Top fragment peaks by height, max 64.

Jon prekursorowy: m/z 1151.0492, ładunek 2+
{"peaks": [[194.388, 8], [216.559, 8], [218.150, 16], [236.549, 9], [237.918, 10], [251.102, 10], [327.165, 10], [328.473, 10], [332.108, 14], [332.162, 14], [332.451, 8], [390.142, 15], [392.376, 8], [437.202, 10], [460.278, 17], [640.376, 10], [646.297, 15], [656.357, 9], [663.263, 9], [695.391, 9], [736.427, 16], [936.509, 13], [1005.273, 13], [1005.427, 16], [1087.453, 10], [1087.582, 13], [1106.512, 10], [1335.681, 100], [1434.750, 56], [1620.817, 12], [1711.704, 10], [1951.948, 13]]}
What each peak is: 218.150 = y_2, 460.278 = y_4, 736.427 = y_6, 936.509 = y_8, 1335.681 = y_12, 1434.750 = y_13, 1620.817 = y_14, 1951.948 = y_17, 251.102 = b_2, 437.202 = b_4, 332.162 = b_3-H2O, 663.263 = b_6-H2O, 1005.427 = b_9-H2O, 332.108 = int SDE
Top candidate: YSVSDEWVGNDIAELYLEAK, confident
Precursor error: -0.4 ppm
Intensity explained: 63%
Cleavages seen: 10 of 19
Protein: Midasin (MDN1, Q12019)
Residues: 922-941
Neutral mass: 2300.084 Da

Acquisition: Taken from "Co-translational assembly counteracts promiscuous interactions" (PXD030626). This one is from Saccharomyces cerevisiae. Experimental condition: material: affinity pull-down eluate. Proteins were digested with trypsin. Instrument | Orbitrap Fusion Lumos. Fragment peaks have been charge-reduced to 1+ wherever their charge could be determined.